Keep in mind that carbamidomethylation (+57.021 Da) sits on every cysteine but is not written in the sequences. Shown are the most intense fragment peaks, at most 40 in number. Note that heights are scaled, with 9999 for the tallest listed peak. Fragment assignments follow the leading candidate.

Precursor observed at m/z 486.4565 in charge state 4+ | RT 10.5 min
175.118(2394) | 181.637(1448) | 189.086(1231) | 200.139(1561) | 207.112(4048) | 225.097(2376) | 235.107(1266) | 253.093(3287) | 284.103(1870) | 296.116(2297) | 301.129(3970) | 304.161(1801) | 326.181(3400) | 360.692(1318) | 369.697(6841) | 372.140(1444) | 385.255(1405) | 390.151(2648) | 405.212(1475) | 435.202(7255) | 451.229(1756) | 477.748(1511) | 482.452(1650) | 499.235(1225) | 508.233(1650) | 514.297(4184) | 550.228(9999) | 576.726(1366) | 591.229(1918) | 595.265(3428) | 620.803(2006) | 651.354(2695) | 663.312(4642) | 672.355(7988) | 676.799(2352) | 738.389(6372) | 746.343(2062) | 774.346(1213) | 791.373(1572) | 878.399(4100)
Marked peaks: 175.118: y1, 304.161: y2, 435.202: y3, 550.228: y4, 663.312: y5, 791.373: y6, 878.399: y7, 508.233: y8++, 595.265: y10++, 676.799: y11++, 253.093: b2, 390.151: b3, 591.229: b5, 296.116: b5++, 576.726: b10++, 774.346: y6-NH3, 499.235: y8-H2O++, 372.140: b3-H2O, 225.097: a2
Sequence: DHHSNYSSHSQIDMER - almost certain
Molecular formula: C78H115N27O30S; Monoisotopic mass: 1941.8024 Da; Explained intensity: 49%; Protein's organism: Saccharomyces cerevisiae; Measured neutral mass: 1941.797 Da

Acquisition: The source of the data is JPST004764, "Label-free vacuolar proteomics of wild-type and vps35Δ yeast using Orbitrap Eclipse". Organism of origin: Saccharomyces cerevisiae. Experimental condition: strain: BY4741; material: isolated vacuoles; genotype: vps35 deletion; time: stationary phase. Enzyme: trypsin. Instrument: Orbitrap Eclipse, HCD.